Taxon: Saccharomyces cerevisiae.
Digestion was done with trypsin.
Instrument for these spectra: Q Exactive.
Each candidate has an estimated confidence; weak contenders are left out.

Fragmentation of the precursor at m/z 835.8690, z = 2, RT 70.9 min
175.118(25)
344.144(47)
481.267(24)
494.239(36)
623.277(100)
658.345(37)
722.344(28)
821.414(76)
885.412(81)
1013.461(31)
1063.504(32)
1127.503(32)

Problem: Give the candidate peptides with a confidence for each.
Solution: LDDEANQYVEATM[Oxidation]R
ID confidence: very strong

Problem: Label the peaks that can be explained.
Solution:
y5 623.277
y7 885.412
y7-CH4SO 821.414
b3 344.144
y6-CH4SO 658.345
y4 494.239
y9 1127.503
y9-CH4SO 1063.504
y8 1013.461
y6 722.344
y1 175.118

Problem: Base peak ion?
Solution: The signal at m/z 623.277 corresponds to y5, namely the last 5 residues (EATMR), charge 1+.

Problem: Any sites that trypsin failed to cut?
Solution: None present.

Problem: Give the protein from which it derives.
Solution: Phospholipid-transporting ATPase DRS2 (DRS2, P39524), residues 731 to 744.